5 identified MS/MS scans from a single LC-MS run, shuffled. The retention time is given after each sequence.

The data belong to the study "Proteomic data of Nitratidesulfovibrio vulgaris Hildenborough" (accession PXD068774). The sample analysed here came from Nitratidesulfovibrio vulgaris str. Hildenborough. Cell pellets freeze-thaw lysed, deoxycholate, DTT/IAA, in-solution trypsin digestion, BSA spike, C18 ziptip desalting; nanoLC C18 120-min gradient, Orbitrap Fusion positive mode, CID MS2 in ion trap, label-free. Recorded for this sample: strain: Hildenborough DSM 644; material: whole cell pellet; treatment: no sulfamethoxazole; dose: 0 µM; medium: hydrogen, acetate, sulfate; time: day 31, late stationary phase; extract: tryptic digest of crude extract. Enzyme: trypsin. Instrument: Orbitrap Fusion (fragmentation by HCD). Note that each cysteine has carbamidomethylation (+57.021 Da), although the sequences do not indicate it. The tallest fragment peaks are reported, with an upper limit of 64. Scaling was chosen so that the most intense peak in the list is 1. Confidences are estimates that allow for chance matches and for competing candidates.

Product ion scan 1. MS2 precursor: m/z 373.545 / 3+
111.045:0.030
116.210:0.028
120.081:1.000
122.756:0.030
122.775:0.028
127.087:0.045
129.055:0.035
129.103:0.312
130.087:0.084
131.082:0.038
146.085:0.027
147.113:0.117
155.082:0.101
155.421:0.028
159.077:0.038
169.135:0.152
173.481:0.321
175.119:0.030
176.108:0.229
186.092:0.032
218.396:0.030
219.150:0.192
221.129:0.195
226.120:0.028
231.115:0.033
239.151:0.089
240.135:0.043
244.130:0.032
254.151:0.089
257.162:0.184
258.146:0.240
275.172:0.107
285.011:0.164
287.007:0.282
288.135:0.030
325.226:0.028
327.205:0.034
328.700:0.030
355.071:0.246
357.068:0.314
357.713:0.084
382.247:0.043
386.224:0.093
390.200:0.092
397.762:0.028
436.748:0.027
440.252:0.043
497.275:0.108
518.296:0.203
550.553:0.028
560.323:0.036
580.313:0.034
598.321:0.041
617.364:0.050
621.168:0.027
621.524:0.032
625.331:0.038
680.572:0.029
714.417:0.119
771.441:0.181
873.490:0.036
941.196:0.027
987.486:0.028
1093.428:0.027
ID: VFTGPVKDQK
Confidence in the match: confident, 99%
What each peak is: F immonium at 120.081; y1-H2O at 129.103; y2-NH3 at 258.146; y4 at 518.296; a2 at 219.150; y2-H2O at 257.162; y7 at 771.441; y6 at 714.417; y1 at 147.113; y2 at 275.172; y7++ at 386.224; y3 at 390.200; internal GPV at 254.151; y1-NH3 at 130.087; y6++ at 357.713; y5 at 617.364; internal PVKD at 440.252; internal GPVK at 382.247; internal PVK at 325.226; y8++ at 436.748
Elution time: 42.3 minutes

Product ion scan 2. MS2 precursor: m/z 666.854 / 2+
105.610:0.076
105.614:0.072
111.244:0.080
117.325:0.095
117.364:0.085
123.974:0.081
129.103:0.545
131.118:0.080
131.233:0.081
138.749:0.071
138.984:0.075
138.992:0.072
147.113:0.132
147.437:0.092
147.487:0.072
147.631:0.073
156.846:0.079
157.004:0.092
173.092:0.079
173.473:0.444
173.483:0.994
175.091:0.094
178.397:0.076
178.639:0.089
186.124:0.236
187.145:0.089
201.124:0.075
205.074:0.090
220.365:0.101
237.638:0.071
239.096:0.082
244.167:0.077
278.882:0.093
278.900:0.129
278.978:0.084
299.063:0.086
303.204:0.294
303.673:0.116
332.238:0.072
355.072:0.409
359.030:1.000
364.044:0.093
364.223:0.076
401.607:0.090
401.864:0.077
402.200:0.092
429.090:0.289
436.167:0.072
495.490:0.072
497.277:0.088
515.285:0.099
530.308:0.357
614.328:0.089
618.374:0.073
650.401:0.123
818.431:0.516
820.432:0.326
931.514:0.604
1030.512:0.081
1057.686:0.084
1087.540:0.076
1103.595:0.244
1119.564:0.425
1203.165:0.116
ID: SGEKIDESAIGVK
Confidence in the match: confident, 99%
What each peak is: y9 at 931.514; y1-H2O at 129.103; y8 at 818.431; y10++ at 530.308; y3 at 303.204; y1 at 147.113; b5 at 515.285; b4 at 402.200; b5-H2O at 497.277; b10 at 1030.512; b11 at 1087.540
Elution time: 56.1 minutes

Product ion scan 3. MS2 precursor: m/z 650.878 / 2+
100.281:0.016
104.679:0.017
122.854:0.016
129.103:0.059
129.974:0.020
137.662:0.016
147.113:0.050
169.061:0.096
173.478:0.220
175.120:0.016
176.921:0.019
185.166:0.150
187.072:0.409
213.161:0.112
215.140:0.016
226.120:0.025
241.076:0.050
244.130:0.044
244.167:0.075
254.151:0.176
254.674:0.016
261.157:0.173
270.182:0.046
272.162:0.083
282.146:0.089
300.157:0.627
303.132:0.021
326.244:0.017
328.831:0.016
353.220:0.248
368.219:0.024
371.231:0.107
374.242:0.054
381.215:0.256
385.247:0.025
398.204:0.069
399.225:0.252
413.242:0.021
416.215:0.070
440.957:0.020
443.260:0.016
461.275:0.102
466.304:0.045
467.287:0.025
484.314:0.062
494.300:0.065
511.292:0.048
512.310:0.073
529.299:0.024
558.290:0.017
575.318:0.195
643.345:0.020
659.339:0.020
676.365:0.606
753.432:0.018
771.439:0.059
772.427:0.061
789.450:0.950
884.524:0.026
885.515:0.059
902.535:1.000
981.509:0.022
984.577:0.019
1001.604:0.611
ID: EGIVILTNSLNK
Confidence in the match: confident, 99%
What each peak is: y8 at 902.535; y7 at 789.450; b3 at 300.157; y9 at 1001.604; y6 at 676.365; b2 at 187.072; b4-H2O at 381.215; b4 at 399.225; y5 at 575.318; y2 at 261.157; internal IV-CO at 185.166; internal IV at 213.161; a4 at 371.231; y4 at 461.275; b2-H2O at 169.061; b3-H2O at 282.146; a3 at 272.162; b5 at 512.310; internal LTNS at 416.215; b5-H2O at 494.300; a5 at 484.314; y7-NH3 at 772.427; y1-H2O at 129.103; y7-H2O at 771.439; y8-NH3 at 885.515; y3 at 374.242; y1 at 147.113; internal GIV at 270.182; y2-NH3 at 244.130; y8-H2O at 884.524; internal TNS at 303.132; y6-NH3 at 659.339; y9-NH3 at 984.577; y5-NH3 at 558.290; internal IVI at 326.244; internal LT at 215.140; y4-H2O at 443.260
Elution time: 66.8 minutes

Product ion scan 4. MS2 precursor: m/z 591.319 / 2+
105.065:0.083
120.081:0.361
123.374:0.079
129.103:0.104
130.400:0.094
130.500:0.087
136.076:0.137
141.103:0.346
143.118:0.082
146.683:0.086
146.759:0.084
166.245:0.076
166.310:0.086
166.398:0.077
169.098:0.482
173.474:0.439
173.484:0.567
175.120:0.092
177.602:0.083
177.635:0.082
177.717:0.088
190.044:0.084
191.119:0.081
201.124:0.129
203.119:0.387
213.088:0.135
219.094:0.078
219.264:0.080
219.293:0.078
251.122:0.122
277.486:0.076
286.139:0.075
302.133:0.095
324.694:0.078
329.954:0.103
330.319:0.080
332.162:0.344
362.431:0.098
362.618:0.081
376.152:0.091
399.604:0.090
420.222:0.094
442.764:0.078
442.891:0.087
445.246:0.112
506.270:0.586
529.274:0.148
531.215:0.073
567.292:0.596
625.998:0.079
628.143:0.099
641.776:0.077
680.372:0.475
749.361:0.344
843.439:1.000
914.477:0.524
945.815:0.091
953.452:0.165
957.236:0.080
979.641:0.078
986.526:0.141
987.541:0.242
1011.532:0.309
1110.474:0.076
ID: VAPAYLFSGTR
Confidence in the match: confident, 99%
What each peak is: y7 at 843.439; y5 at 567.292; y9++ at 506.270; y8 at 914.477; y6 at 680.372; F immonium at 120.081; internal PAY at 332.162; y9 at 1011.532; Y immonium at 136.076; internal PAYL at 445.246; y4 at 420.222; y1 at 175.120; a2 at 143.118
Elution time: 58.5 minutes

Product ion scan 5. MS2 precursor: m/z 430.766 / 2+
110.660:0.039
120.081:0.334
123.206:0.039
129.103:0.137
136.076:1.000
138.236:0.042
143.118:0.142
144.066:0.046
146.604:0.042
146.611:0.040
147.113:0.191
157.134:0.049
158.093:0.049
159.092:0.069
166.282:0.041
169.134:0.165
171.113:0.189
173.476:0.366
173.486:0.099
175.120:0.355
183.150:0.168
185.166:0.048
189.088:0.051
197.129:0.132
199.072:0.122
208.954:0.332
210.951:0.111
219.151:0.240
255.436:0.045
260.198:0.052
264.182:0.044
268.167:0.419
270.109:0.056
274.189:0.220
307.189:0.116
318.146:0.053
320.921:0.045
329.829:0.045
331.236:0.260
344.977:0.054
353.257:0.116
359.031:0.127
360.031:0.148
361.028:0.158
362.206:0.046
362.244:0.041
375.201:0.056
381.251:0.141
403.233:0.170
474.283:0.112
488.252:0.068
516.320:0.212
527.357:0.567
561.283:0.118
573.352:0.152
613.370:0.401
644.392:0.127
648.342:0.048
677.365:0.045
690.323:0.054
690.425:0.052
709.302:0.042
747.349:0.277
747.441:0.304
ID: LGYPVAIK
Confidence in the match: confident, 99%
What each peak is: Y immonium at 136.076; y5 at 527.357; internal PVA at 268.167; y7 at 747.441; y3 at 331.236; y1 at 147.113; b2 at 171.113; a2 at 143.118; internal PVAI at 381.251; y1-H2O at 129.103; internal GYP at 318.146; y6 at 690.425; y2 at 260.198; y5++ at 264.182
Elution time: 43.6 minutes